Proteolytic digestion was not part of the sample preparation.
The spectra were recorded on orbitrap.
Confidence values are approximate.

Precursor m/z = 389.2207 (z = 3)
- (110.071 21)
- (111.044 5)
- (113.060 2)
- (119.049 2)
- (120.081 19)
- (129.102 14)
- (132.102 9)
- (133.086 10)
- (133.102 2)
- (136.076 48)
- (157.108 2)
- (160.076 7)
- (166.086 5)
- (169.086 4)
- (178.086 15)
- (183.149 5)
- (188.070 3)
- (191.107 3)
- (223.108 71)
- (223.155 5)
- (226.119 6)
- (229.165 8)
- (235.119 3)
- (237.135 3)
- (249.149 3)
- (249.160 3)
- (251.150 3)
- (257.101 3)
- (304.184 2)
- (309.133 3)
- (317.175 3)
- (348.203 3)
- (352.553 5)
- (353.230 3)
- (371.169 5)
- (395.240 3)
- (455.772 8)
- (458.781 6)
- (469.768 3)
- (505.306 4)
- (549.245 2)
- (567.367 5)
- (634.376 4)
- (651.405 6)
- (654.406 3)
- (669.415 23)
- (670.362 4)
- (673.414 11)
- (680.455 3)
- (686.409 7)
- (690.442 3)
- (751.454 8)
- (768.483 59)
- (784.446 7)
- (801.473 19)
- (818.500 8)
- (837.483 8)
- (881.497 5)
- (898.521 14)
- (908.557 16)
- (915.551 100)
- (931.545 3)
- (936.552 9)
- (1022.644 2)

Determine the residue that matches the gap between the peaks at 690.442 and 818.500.
The peaks are 128.058 apart, matching glutamine (Q) with residue mass 128.059.

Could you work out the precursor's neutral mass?
First m/z − 1.00728, then × 3: 1164.640 Da.

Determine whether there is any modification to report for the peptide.
No modification to report.

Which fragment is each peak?
y7 (915.551); a2 (223.108); imm(Y) (136.076); imm(F) (120.081); y6-NH3 (801.473); y7-NH3 (898.521); y5-NH3 (673.414); y6 (818.500); internal-PQLRR (651.405); internal-PQ (226.119); y1 (166.086); y5 (690.442)

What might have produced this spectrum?
SYPQLRRVF, 99%

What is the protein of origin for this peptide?
Annexin A1 (ANXA1, P04083), residues 229 to 237.